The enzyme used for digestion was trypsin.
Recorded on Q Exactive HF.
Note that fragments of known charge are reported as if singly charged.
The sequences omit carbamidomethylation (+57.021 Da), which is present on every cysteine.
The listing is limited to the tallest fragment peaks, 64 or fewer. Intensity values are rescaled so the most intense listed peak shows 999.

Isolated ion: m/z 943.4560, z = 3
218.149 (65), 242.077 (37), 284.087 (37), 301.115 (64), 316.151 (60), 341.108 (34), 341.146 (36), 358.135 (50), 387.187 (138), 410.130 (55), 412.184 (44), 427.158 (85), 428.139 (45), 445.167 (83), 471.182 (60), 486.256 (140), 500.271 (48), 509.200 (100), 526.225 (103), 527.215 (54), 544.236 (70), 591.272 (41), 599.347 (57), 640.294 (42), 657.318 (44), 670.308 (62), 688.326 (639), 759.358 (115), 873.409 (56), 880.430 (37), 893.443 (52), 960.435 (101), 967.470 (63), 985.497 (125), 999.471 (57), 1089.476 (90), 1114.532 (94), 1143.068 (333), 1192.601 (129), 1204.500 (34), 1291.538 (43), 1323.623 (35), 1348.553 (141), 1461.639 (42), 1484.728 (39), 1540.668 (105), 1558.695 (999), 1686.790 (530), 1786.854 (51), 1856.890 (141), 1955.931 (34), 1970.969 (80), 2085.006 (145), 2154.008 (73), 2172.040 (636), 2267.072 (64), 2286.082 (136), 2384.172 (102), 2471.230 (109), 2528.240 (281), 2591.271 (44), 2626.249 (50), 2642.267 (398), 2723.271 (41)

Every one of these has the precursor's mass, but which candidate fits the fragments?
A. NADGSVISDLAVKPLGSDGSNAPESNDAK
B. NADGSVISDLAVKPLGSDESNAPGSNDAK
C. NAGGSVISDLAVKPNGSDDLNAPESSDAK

NADGSVISDLAVKPLGSDESNAPGSNDAK, listed as B. Matched b and y ion counts: 23 for A, 29 for B and 2 for C.

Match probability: 0.99
Marked peaks: 218.149 -> y(2) | 284.087 -> b(3)-NH3 | 301.115 -> b(3) | 316.151 -> y(3)-NH3 | 341.108 -> b(4)-NH3 | 358.135 -> b(4) | 387.187 -> int SDLA | 427.158 -> b(5)-H2O | 428.139 -> b(5)-NH3 | 445.167 -> b(5) | 471.182 -> int PGSND | 526.225 -> b(6)-H2O | 527.215 -> b(6)-NH3 | 544.236 -> b(6) | 591.272 -> y(6) | 640.294 -> b(7)-NH3 | 657.318 -> b(7) | 670.308 -> y(7)-H2O | 688.326 -> y(7) | 759.358 -> y(8) | 873.409 -> y(9) | 893.443 -> y(18) 2+ | 960.435 -> y(10) | 985.497 -> y(20) 2+ | 1089.476 -> y(11) | 1143.068 -> y(23) 2+ | 1192.601 -> y(24) 2+ | 1204.500 -> y(12) | 1291.538 -> y(13) | 1348.553 -> y(14) | 1461.639 -> y(15) | 1540.668 -> y(16)-H2O | 1558.695 -> y(16) | 1686.790 -> y(17) | 1856.890 -> y(19) | 1955.931 -> b(20) | 2085.006 -> y(21) | 2154.008 -> y(22)-H2O | 2172.040 -> y(22) | 2384.172 -> y(24) | 2471.230 -> y(25) | 2528.240 -> y(26) | 2626.249 -> y(27)-NH3